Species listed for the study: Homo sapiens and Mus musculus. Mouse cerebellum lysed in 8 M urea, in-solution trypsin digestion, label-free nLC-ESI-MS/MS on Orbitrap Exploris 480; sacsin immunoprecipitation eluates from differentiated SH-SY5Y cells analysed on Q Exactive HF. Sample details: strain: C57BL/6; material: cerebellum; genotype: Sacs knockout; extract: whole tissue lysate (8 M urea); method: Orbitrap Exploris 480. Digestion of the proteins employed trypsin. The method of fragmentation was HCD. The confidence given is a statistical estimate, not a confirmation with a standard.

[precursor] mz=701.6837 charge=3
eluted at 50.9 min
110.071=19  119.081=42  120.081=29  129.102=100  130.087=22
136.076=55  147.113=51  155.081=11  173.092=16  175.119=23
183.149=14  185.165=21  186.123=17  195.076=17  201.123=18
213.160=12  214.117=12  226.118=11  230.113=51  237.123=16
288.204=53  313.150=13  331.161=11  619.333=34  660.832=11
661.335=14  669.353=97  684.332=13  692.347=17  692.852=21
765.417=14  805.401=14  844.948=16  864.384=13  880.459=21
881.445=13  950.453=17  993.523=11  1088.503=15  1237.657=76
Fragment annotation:
175.119	y1 +R
288.204	y2 +I
765.417	y6
880.459	y7 +D
993.523	y8 +I
1237.657	y10 +PF
619.333	y10++
805.401	y14++
230.113	b2 +TQ
331.161	b3 +T
313.150	b3-H2O
120.081	imm F
136.076	imm Y
Plausible peptides:
1. TQTYATAEPFIDAKYDIR (prob. 0.99)
Mass error: -1.3 ppm | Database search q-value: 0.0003 | Protein: Synapsin-2 (Syn2, Q64332) | Specificity: one end was not made by the enzyme